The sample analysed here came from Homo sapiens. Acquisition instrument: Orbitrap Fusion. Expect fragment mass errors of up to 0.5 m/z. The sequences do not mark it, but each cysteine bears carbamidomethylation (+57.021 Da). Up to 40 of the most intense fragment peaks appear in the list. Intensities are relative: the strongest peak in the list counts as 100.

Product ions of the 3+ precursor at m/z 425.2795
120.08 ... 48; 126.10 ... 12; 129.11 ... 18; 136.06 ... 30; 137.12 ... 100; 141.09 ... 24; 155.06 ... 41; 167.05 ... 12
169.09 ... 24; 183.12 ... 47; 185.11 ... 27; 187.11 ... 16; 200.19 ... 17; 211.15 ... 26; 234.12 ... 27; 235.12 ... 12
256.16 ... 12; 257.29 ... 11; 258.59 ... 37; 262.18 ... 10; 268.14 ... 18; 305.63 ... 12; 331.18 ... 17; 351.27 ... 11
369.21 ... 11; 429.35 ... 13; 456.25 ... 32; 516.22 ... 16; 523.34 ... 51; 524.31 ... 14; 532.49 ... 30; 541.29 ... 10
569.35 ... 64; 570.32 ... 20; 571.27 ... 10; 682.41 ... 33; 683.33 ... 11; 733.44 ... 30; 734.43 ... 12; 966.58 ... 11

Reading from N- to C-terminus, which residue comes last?
The residue is lysine (K).

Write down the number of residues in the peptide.
Length: 12 residues.

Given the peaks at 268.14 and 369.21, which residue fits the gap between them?
The step is 101.07; threonine (T) has residue mass 101.05 and matches it.

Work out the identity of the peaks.
155.06 [y1+] | 268.14 [y2+] | 369.21 [y3+] | 185.11 [y3++] | 523.34 [y5+] | 733.44 [y7+] | 966.58 [y9+] | 532.49 [y10++] | 211.15 [b2+] | 541.29 [b5+] | 137.12 [y1-H2O+] | 351.27 [y3-H2O+] | 183.12 [a2+] | 262.18 [y5++ or b5-H2O++] | 734.43 [y7+ M+1]

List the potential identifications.
LPPPK[+8.0142]PLPGTLK[+8.0142] (prob. 0.99)

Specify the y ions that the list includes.
y1, y2, y3, y5, y7, y9 and y10.

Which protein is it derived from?
Disintegrin and metalloproteinase domain-containing protein 10 (ADAM10, O14672), residues 710 to 721.

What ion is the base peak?
m/z 137.12 is y1-H2O+: the last residue (K), charge 1+ after loss of water.

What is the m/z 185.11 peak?
Assignment for m/z 185.11: y3++, i.e. the last 3 residues (TLK), charge 2+.